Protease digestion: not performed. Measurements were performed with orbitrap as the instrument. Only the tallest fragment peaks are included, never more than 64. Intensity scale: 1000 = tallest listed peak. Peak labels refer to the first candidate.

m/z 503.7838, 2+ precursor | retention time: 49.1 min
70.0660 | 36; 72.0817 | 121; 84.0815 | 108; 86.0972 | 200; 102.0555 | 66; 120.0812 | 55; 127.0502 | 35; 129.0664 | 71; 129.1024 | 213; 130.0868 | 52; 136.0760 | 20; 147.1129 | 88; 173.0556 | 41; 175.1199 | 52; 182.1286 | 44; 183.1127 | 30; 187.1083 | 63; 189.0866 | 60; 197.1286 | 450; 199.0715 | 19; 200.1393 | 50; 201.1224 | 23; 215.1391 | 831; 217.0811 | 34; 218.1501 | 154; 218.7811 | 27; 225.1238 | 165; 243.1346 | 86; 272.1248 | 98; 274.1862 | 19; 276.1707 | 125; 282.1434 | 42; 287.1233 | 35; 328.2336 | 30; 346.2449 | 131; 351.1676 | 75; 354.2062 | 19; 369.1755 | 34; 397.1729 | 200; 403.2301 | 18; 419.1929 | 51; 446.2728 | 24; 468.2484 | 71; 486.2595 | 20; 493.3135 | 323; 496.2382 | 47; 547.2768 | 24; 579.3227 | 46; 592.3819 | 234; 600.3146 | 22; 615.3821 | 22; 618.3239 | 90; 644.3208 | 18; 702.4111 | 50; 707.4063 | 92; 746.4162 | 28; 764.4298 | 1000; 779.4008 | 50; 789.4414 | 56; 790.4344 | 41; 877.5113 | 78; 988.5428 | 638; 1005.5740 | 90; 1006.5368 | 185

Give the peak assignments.
72.0817 = immonium V; 84.0815 = immonium K-NH3; 86.0972 = immonium L/I; 102.0555 = a1; 120.0812 = immonium F; 129.1024 = y1-H2O; 130.0868 = y1-NH3; 147.1129 = y1; 173.0556 = GD internal; 200.1393 = y2-H2O; 201.1224 = y2-NH3; 215.1391 = a2; 218.1501 = y2; 225.1238 = b2-H2O; 243.1346 = b2; 272.1248 = GDV internal; 276.1707 = FK internal; 282.1434 = b3-H2O; 328.2336 = y3-H2O; 346.2449 = y3; 354.2062 = y6²⁺; 397.1729 = b4-H2O; 419.1929 = GDVF internal; 446.2728 = VFKA internal; 493.3135 = y4; 496.2382 = b5-H2O; 592.3819 = y5; 707.4063 = y6; 746.4162 = y7-H2O; 764.4298 = y7; 877.5113 = y8

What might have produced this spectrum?
  EIGDVFKAK, near certain
Another precursor seems to contribute: DTSSLVEVR (2+), giving 175.1199 = y1; 217.0811 = b2; 274.1862 = y2; 403.2301 = y3; 615.3821 = y5; 702.4111 = y6; 789.4414 = y7